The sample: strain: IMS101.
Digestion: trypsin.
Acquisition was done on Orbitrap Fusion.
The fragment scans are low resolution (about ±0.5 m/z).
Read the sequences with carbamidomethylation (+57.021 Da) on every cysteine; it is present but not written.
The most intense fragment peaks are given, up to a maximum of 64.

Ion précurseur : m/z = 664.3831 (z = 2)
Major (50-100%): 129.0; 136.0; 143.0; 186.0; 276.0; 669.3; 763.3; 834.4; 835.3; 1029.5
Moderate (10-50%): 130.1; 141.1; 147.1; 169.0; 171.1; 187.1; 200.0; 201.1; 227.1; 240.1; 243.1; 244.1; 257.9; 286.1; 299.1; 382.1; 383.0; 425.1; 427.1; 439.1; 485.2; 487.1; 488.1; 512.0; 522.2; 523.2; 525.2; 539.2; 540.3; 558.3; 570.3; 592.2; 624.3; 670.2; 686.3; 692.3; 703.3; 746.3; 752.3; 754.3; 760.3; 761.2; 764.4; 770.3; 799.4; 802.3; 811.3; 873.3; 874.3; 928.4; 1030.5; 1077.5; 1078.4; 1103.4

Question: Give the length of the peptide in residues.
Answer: 12 residues in total.

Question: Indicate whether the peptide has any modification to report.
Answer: No modifications to list.

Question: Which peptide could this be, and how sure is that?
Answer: ANITELQANLLK
Confidence in the match: 99%

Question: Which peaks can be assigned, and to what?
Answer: y1 = 147.1, y4 = 487.1, y5 = 558.3, y6 = 686.3, y7 = 799.4, y8 = 928.4, y9 = 1029.5, b2 = 186.0, b3 = 299.1, b7 = 770.3, y1-H2O = 129.0, y2-NH3 = 243.1, b2-NH3 = 169.0, b4-H2O = 382.1, b4-NH3 = 383.0, b6-H2O = 624.3, b7-H2O = 752.3, y9 13C = 1030.5

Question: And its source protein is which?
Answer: Uncharacterized protein (Tery_2479, Q111Y6), residues 2 to 13.

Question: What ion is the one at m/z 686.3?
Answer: The ion at m/z 686.3 is y6, corresponding to the last 6 residues (QANLLK), charge 1+.

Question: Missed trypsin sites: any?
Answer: No missed cleavages.

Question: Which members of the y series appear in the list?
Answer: y1, y4, y5, y6, y7, y8 and y9.